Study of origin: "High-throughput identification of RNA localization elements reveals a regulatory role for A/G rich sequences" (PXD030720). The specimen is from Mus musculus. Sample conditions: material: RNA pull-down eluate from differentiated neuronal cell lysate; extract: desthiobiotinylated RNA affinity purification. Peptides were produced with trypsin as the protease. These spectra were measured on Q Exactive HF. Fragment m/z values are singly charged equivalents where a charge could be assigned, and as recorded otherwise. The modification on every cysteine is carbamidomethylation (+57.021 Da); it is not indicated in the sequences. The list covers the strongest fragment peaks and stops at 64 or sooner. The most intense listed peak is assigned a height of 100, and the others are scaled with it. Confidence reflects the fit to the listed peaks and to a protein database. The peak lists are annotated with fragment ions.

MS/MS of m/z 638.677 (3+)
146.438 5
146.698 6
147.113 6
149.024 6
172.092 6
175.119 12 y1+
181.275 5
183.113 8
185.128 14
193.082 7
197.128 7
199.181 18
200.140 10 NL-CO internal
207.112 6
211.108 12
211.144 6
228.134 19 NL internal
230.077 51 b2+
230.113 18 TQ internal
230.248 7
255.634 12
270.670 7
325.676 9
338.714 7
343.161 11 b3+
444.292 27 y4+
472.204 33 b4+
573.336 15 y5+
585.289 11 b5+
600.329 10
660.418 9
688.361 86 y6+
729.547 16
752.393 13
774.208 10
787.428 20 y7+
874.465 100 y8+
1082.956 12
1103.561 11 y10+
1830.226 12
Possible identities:
#1 DNLELILTQSVDEIGVR [secure, 99%]
Calculated mass: 1913.0106 Da | Bond coverage: 11 of 16 | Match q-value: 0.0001 | Protein: Large ribosomal subunit protein bL9m (Mrpl9, Q99N94) | Taxon: Mus musculus | Precursor neutral mass: 1913.009 Da | Order taken from the database: D1-N2, T8-Q9, I14-V16